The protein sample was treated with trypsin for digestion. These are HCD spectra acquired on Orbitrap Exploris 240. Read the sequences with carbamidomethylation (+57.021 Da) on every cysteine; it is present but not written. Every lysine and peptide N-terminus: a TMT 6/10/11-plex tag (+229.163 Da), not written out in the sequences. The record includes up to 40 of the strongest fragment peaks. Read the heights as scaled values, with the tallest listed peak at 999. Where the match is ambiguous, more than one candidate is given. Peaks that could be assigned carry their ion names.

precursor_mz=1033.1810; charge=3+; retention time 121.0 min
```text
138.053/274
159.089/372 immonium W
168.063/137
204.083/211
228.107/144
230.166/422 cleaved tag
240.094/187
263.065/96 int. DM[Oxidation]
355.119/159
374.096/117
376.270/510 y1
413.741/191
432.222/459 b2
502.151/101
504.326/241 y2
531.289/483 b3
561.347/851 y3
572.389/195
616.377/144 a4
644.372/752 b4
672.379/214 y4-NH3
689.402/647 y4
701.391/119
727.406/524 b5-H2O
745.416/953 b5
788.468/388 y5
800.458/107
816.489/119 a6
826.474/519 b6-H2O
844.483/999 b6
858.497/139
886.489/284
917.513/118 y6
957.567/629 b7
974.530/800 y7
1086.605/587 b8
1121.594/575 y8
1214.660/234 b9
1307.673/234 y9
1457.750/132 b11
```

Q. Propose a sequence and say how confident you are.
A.
  SDVITVLEQQDM[Oxidation]WWFGEVQGQK | 99%

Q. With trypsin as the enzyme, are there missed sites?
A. None.

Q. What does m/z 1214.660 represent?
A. The annotation at m/z 1214.660 is b9, which stands for the first 9 residues (SDVITVLEQ), charge 1+.

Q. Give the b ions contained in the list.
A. b2, b3, b4, b5, b6, b7, b8, b9 and b11.